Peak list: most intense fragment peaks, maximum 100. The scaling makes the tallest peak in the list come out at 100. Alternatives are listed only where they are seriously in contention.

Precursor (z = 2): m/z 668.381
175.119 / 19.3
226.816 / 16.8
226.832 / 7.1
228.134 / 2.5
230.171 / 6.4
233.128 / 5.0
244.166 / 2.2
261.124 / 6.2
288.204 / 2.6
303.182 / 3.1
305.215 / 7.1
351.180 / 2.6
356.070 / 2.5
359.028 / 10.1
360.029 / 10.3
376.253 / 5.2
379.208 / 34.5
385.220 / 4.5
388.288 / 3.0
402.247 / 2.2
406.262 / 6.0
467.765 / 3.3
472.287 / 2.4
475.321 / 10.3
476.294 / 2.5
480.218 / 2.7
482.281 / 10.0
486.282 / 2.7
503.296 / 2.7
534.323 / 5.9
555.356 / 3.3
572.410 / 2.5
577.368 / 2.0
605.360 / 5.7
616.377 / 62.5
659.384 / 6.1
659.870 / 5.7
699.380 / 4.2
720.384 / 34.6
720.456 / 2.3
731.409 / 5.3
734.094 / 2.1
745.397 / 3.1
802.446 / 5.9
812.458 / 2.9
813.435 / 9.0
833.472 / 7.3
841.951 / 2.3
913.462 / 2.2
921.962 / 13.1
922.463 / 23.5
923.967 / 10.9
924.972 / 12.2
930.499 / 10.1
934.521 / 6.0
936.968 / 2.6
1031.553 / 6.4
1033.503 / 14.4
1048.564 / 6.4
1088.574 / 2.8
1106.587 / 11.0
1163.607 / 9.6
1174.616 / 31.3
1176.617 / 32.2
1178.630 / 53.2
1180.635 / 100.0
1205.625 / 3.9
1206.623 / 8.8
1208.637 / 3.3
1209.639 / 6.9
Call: (+304.21)-TQADLTNLR (prob. 0.99)
Modifications: a TMTpro tag on the N-terminus
Formula: C50[13C]7H99N15[15N]2O19
Theoretical neutral mass: 1334.7479 Da
Explained intensity: 28%
Bond coverage: 8 of 8
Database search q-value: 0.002
Specificity: one end was not made by the enzyme
Fragment annotation:
175.119	y1
288.204	y2
305.215	tag ion
385.220	y3-NH3
402.247	y3
406.262	b1
503.296	y4
534.323	b2
577.368	a3
605.360	b3
616.377	y5
659.384	prec-H2O 2+
659.870	prec-NH3 2+
720.384	b4
731.409	y6
802.446	y7
833.472	b5
930.499	y8
934.521	b6
1048.564	b7

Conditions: Protease used: trypsin. The instrument in this experiment was Orbitrap Fusion Lumos.